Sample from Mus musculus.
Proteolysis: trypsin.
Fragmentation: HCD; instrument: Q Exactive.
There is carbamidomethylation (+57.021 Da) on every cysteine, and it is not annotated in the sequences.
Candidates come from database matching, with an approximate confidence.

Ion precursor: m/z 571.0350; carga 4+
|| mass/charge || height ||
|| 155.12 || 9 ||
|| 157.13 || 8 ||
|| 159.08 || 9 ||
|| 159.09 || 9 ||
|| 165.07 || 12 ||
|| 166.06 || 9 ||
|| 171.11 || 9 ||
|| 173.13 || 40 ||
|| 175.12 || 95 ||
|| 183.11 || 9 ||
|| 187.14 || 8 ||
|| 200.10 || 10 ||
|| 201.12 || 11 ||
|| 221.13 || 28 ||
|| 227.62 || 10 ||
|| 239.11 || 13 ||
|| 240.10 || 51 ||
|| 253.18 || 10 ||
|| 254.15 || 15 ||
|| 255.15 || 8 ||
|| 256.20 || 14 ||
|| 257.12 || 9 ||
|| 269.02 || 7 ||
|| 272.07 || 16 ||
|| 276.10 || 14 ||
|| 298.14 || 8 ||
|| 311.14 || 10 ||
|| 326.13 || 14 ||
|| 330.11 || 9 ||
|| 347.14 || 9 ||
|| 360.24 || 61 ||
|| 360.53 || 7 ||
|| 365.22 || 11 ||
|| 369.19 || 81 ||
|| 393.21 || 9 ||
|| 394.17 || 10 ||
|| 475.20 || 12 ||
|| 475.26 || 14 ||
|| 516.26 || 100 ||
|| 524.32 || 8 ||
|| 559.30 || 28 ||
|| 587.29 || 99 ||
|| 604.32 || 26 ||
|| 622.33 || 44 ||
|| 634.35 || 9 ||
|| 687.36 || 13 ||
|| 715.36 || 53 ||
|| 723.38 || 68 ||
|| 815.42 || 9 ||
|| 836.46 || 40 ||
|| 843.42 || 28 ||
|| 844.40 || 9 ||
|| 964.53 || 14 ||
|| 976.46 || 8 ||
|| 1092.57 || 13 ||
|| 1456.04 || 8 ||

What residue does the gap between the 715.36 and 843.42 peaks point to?
Gap of 128.06 observed, consistent with residue mass 128.06 for glutamine (Q).

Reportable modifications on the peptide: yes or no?
Yes. To be listed: oxidation on M10.

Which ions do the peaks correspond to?
y1 +R 175.12, y3 +GK 360.24, y4 +D 475.26, y4^3 159.09, y5 +F 622.33, y6 +T 723.38, y7 +L 836.46, y8 +Q 964.53, y9 +Q 1092.57, b3 +RPD 369.19, b4 +F 516.26, b5 +A 587.29, b6 +Q 715.36, b7 +Q 843.42, y5-H2O 604.32, a5 559.30, a6 687.36, a7 815.42, int AQ 200.10, int QQ 257.12, int M[Oxidation]Q 276.10, int QAM[Oxidation] 347.14, int QQAM[Oxidation] 475.20

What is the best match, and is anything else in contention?
1. RPDFAQQQAM[Oxidation]QQLTFDGKR: firm, 99%

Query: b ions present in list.
b3, b4, b5, b6 and b7.

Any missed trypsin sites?
Missed sites: 1, after K18.

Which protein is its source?
pre-mRNA 3' end processing protein WDR33 (Wdr33, Q8K4P0), residues 29 to 47.